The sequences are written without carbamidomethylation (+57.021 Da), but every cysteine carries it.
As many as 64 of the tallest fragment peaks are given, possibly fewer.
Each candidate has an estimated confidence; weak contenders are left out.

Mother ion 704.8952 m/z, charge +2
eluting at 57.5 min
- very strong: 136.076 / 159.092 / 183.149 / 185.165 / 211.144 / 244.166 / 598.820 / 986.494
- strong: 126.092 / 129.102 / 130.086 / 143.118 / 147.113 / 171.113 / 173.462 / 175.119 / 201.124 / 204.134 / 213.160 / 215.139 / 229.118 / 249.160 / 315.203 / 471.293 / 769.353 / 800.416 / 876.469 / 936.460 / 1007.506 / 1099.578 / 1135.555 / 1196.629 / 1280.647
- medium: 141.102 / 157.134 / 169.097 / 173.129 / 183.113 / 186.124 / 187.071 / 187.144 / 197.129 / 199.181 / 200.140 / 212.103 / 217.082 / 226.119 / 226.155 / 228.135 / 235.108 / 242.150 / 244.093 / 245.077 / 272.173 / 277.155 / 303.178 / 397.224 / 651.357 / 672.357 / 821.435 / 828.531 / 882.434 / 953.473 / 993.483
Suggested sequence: VIPLWQDEIAPK
Confidence in the match: 99%
PTMs: none
Formula: C67H105N15O18
Theoretical neutral mass: 1407.7762 Da
Explained intensity: 39%
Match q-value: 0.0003
Order taken from the database: V1-I2, D7-I9
Fragment matches: 147.11 y1, 244.17 y2, 315.20 y3, 672.36 y6, 800.42 y7, 986.49 y8, 1099.58 y9, 1196.63 y10, 598.82 y10²⁺, 213.16 b2, 129.10 y1-H2O, 130.09 y1-NH3, 226.16 y2-H2O, 185.17 a2, 397.22 internal PLW, 769.35 internal PLWQDE, 159.09 W immonium

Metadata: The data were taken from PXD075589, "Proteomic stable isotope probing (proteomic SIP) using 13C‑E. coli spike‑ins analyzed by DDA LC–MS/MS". Sample details: organism: mouse gut microbiome with Escherichia coli spike-in; material: feces peptides spiked with E. coli peptides; treatment: 13C-labeled E. coli peptide spike-in; dose: 2 atom% 13C. Enzymatic digestion was performed using trypsin. Spectra from Orbitrap Fusion, fragmentation method HCD.